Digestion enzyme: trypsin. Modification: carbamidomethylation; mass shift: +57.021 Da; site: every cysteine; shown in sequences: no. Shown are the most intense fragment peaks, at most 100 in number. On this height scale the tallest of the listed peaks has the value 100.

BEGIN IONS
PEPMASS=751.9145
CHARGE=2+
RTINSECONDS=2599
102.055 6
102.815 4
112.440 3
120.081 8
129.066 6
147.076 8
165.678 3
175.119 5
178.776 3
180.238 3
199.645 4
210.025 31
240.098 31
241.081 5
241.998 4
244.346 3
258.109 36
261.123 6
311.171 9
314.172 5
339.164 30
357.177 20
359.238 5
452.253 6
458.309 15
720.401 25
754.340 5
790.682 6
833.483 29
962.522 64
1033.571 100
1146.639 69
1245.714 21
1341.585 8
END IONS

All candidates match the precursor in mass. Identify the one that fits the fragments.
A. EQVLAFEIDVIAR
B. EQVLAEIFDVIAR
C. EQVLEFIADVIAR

Choice B (EQVLAEIFDVIAR). Count the b and y ions that match: 9 for A, 11 for B and 8 for C.

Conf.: confident, 99%
Labelled peaks:
175.119: y1+
359.238: y3+
458.309: y4+
720.401: y6+
833.483: y7+
962.522: y8+
1033.571: y9+
1146.639: y10+
1245.714: y11+
258.109: b2+
357.177: b3+
240.098: b2-H2O+
241.081: b2-NH3+
339.164: b3-H2O+
452.253: b4-H2O+
102.055: a1+
314.172: int. LAE
120.081: Imm-F